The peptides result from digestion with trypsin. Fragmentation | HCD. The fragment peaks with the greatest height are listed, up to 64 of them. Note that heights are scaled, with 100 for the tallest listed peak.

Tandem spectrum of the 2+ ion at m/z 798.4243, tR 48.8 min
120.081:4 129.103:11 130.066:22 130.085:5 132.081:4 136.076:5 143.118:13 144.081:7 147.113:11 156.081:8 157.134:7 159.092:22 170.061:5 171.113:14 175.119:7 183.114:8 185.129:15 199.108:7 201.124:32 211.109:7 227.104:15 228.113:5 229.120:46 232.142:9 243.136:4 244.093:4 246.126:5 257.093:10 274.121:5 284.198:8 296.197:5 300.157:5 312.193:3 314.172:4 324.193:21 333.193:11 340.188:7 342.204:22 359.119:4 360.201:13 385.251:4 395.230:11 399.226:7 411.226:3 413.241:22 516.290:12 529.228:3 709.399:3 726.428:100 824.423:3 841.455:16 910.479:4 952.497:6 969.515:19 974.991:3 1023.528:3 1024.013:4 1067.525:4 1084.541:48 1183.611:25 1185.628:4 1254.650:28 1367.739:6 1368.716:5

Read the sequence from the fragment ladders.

The precursor, m/z 798.4243 with charge state 2+, has neutral mass 1594.834 Da.

From the C-terminus, the y series, with water plus one proton (19.018) as its origin:
y1 175.119: +156.101 = R
y2 232.142: +57.023 = G
y3 360.201: +128.059 = Q
y 516.290: +156.089 = possibly R, or G + V
y 726.428: +210.138 = possibly L/I + P
y 841.455: +115.027 = D
y 969.515: +128.060 = Q
y 1084.541: +115.026 = D
y 1183.611: +99.070 = V
y 1254.650: +71.039 = A
y 1367.739: +113.089 = L/I
Delta mass, final y ion to intact peptide (MH+): 228.10 = possibly D + L/I, or E + V, or M + P, or N + N

From a start of one proton (1.007), the b ions read from the N-terminal end:
b2 229.120: +228.113 = possibly D + L/I, or E + V, or M + P
b3 342.204: +113.084 = L/I
b4 413.241: +71.037 = A

Combined: [228.113 Da]LAVDQD[210.138 Da][156.089 Da]QGR. These steps give only the mass of each gap. L stands for leucine or isoleucine, which have the same mass.

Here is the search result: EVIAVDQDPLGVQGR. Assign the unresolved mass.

EV accounts for the 228.113 gap (calc. 228.111).
PL accounts for the 210.138 gap (calc. 210.137).
GV accounts for the 156.089 gap (calc. 156.090).
Its calculated mass is 1594.831 Da, and the precursor gives 1594.834.

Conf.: very strong
Interpreted peaks:
mz,ion
175.119,y1
232.142,y2
360.201,y3
516.290,y5
726.428,y7
841.455,y8
969.515,y9
1084.541,y10
1183.611,y11
1254.650,y12
1367.739,y13
229.120,b2
342.204,b3
413.241,b4
709.399,y7-NH3
824.423,y8-NH3
952.497,y9-NH3
1067.525,y10-NH3
211.109,b2-H2O
324.193,b3-H2O
395.230,b4-H2O
201.124,a2
143.118,internal AV-CO
157.134,internal IA-CO
171.113,internal AV
185.129,internal IA
244.093,internal DQ
284.198,internal VIA
359.119,internal DQD
399.226,internal IAVD